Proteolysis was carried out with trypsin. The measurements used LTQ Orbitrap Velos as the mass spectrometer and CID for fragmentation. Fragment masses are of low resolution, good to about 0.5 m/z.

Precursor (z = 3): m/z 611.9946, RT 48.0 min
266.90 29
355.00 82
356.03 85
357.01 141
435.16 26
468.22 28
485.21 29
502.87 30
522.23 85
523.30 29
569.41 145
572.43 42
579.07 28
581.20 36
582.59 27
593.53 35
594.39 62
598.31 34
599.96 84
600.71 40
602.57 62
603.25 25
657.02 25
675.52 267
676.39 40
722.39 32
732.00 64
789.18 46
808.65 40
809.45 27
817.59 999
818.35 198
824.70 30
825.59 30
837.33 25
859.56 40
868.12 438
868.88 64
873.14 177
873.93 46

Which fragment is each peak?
{"522.23": "y4+", "722.39": "y6+", "837.33": "y7+", "569.41": "y10++", "675.52": "y12++", "732.00": "y13++", "789.18": "y14++", "817.59": "y15++", "868.12": "y16++", "485.21": "b5+", "598.31": "b6+", "657.02": "b13++", "468.22": "b5-NH3+", "355.00": "y9-H2O+++ or b4-NH3+", "523.30": "y4+ isotope"}

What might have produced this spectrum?
VTGNILVGDKDSLSYPR
Confidence: 0.99

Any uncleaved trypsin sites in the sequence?
No cut occurred after K10, so the count is 1.

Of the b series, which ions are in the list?
b5, b6 and b13.

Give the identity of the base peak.
The annotation at m/z 817.59 is y15++, which stands for the last 15 residues (GNILVGDKDSLSYPR), charge 2+.

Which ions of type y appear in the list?
y4, y6, y7, y10, y12, y13, y14, y15 and y16.